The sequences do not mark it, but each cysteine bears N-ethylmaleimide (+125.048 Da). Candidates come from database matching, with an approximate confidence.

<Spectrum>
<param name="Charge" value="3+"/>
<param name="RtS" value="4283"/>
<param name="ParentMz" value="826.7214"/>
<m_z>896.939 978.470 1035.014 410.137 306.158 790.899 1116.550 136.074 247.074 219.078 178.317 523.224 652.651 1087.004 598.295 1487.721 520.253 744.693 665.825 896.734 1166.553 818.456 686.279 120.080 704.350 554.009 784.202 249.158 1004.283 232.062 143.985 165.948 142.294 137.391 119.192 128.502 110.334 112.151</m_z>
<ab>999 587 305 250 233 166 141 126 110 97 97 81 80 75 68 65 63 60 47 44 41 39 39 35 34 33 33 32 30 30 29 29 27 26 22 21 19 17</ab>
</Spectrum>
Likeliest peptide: DMYLYPDLHGNRSPLADVDMR, probability 90%
Modifications: none
Elemental formula: C107H164N30O34S2
Monoisotopic mass: 2477.1468 Da
Error: -1.8 ppm
Explained intensity: 80%
Bonds covered: 8 of 20
Neutral mass: 2477.142 Da
Fragment ions: 136.074 [imm(Y)], 219.078 [a2], 247.074 [b2], 306.158 [y2], 410.137 [b3], 520.253 [y4], 523.224 [b4], 665.825 [y12(2+)], 686.279 [b5], 744.693 [y19(3+)], 790.899 [y14(2+)], 896.939 [y16(2+)], 978.470 [y17(2+)], 1035.014 [y18(2+)], 1087.004 [b19(2+)], 1116.550 [y19(2+)]

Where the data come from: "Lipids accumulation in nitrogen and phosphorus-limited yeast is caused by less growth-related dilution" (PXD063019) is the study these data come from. The study covers Yarrowia lipolytica and Rhodotorula toruloides. Recorded for this sample: strain: IFO0880; material: cells; method: label-free data-dependent acquisition, Orbitrap Fusion Lumos. The digesting enzyme was trypsin. For these spectra the fragmentation method was HCD.